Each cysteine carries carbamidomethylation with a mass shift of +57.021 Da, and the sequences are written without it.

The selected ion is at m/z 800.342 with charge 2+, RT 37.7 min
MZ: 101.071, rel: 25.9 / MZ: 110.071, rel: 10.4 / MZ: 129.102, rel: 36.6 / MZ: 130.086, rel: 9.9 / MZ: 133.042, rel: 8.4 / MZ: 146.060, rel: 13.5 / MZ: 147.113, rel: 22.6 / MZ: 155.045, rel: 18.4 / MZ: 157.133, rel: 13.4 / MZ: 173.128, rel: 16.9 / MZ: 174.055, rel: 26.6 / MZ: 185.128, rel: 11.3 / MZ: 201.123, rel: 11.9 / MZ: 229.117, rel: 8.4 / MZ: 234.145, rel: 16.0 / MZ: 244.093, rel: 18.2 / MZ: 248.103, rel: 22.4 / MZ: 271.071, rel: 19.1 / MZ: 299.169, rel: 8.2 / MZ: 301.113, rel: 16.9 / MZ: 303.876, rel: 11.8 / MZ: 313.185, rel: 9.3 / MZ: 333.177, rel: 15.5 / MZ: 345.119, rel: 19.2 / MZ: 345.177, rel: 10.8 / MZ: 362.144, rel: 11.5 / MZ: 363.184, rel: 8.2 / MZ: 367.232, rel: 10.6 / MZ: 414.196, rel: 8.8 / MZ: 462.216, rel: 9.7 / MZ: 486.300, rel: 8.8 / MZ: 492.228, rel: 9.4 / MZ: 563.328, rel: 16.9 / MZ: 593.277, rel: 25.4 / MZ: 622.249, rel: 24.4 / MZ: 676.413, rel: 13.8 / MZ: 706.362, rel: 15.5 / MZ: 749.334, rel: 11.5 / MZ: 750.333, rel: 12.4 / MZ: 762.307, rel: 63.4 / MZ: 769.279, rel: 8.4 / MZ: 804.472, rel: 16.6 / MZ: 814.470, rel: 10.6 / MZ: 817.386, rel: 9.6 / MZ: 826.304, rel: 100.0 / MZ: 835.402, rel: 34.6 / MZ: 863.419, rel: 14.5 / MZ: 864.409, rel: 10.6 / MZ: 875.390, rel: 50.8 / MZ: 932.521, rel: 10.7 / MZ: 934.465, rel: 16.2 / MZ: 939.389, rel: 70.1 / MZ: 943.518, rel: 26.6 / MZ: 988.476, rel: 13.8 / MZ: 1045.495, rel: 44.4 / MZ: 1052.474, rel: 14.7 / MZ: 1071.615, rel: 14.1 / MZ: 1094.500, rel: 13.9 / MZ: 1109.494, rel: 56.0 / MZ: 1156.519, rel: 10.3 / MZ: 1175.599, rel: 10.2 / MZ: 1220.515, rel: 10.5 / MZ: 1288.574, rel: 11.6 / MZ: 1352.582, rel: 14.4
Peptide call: GW(+3.99)DQGLLGM(+15.99)CEGEK (high)
Modified residues: oxidation to kynurenine on W2 and oxidation on M9; Molecular formula: C65H102N18O25S2; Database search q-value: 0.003; Species: Homo sapiens; Measured neutral mass: 1598.669 Da
Marked peaks: {"immonium Q": 101.07, "y1-H2O": 129.10, "y1-NH3": 130.09, "immonium C(cam)": 133.04, "y1": 147.11, "b2": 248.10, "int QGL": 299.17, "int DQG": 301.11, "y3": 333.18, "b3-H2O": 345.12, "int DQGL": 414.20, "y4": 462.22, "y5": 622.25, "y7-CH4SO": 762.31, "y6": 769.28, "y7": 826.30, "y8-CH4SO": 875.39, "y8": 939.39, "y9-CH4SO": 988.48, "y10-CH4SO": 1045.50, "y9": 1052.47, "y10": 1109.49, "y11-NH3": 1220.52, "y12-CH4SO": 1288.57, "y12": 1352.58}

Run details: Species sampled: Homo sapiens. Conditions of this sample: material: right atrium biopsy; clinical group: mitral valve regurgitation; fraction: 1. The digest was prepared with trypsin. Instrument and fragmentation method: Q Exactive, HCD.